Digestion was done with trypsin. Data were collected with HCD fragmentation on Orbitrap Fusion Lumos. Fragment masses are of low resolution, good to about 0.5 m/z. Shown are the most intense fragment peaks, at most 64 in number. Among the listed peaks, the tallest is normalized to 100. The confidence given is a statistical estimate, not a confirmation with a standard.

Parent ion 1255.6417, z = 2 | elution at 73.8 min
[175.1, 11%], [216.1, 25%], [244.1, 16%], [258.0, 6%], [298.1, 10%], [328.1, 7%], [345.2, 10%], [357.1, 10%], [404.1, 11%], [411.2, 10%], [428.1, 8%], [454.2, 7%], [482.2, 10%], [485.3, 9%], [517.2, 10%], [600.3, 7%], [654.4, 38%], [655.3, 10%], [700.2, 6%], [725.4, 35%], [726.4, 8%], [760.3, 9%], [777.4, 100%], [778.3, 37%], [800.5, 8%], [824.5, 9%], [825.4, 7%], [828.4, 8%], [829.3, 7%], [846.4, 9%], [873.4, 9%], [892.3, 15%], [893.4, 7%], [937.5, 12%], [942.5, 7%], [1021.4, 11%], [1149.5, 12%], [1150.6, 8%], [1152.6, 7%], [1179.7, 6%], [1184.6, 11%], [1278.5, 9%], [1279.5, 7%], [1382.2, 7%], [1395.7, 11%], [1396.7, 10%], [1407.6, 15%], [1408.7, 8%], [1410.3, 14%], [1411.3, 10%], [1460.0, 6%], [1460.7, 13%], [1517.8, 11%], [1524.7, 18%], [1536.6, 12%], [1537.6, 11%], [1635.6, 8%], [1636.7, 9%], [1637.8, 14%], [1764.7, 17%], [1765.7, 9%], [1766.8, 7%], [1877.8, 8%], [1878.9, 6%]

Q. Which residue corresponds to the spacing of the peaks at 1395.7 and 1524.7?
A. The two peaks differ by 129.0; this matches glutamate (E), residue mass 129.0.

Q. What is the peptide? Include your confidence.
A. AVTSEGAGEALESEEILVAPEALPK - 90%

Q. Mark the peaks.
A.
357.1 → y3
654.4 → y6
725.4 → y7
824.5 → y8
937.5 → y9
1179.7 → y11
1395.7 → y13
1524.7 → y14
1637.8 → y15
873.4 → b10
1460.7 → b15
411.2 → y4-NH3
1877.8 → y18-NH3
517.2 → a6
244.1 → y2 or a3
726.4 → y7 13C
1396.7 → y13 13C
1878.9 → y18-NH3 13C

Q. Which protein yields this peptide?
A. Immunoglobulin-like and fibronectin type III domain-containing protein 1 (IGFN1, Q86VF2), residues 721 to 745.

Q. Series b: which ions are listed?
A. b10 and b15.

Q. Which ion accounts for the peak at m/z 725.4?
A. m/z 725.4 represents y7, namely the last 7 residues (APEALPK), charge 1+.